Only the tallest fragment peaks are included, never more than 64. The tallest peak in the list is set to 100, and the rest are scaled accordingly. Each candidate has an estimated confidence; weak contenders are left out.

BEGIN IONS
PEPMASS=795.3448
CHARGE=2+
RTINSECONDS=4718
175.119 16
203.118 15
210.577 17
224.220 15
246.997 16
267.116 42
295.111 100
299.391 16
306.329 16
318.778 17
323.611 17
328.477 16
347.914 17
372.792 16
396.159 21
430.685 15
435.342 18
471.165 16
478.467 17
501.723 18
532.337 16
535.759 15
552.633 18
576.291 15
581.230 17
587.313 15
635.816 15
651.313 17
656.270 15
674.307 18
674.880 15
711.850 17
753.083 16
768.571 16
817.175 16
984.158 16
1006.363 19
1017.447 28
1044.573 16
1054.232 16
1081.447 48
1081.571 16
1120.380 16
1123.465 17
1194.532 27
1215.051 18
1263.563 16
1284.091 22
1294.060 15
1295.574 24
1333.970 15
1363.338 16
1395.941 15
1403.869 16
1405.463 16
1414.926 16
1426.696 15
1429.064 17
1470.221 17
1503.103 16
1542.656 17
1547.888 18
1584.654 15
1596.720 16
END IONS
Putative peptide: M(+15.99)FTLDEADEM(+15.99)LSR (90%)
Calculated mass: 1588.6749 Da
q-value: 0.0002
Ions assigned: 175.119 [y1], 267.116 [a2], 295.111 [b2], 396.159 [b3], 587.313 [y5-CH4SO], 651.313 [y5], 1017.447 [y9-CH4SO], 1081.447 [y9], 1194.532 [y10], 1295.574 [y11]

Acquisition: The sample was taken from Chlamydomonas reinhardtii. Sample details: material: soluble secretome of mating gametes; extract: SDS-PAGE gel slice, tryptic digest. The proteins were cleaved with trypsin. Acquisition instrument: Orbitrap Fusion.